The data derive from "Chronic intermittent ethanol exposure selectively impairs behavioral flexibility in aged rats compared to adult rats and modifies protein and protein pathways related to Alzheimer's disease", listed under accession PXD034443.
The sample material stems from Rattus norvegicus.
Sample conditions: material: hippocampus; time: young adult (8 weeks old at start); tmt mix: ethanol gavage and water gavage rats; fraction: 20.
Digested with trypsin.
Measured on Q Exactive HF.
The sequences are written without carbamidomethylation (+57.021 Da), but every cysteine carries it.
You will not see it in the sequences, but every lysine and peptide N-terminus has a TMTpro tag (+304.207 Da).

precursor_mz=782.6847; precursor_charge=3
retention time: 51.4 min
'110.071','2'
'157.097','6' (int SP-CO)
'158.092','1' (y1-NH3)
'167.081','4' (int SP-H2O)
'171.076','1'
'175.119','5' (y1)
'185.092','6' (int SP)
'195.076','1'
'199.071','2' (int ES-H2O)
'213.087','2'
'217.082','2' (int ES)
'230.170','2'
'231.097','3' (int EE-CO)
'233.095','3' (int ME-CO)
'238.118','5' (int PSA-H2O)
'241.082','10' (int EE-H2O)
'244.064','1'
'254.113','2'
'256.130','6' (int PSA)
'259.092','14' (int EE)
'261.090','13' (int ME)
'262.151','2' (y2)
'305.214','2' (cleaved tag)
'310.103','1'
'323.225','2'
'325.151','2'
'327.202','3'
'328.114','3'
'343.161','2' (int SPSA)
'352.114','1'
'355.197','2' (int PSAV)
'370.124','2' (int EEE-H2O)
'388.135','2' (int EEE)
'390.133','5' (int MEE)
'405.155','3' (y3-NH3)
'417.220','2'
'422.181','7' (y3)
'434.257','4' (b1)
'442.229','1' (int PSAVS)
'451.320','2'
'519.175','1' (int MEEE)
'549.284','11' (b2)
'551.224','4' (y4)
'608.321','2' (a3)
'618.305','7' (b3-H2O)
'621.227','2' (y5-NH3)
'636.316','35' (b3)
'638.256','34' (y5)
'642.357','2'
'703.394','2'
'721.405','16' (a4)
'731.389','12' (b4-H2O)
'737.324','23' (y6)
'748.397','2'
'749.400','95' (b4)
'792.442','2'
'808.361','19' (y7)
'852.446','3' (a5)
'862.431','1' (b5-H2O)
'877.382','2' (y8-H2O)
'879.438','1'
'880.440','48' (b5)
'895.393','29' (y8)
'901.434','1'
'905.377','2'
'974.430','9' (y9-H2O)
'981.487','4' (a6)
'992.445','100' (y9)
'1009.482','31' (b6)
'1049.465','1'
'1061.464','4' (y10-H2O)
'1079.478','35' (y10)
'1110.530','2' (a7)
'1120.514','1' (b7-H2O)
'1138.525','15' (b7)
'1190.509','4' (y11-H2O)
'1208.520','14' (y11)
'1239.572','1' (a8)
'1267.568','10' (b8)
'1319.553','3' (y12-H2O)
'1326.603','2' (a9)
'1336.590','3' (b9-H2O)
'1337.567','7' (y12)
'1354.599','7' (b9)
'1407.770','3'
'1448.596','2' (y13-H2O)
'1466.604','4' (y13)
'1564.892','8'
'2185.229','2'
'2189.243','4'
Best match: EDSIMEEESPSAVSECSR
Chance of being right: 99%
Theoretical neutral mass: 2345.0324 Da
Cleavages seen: 17 of 17
Observed mass: 2345.032 Da
Order not fixed by the main ion series: none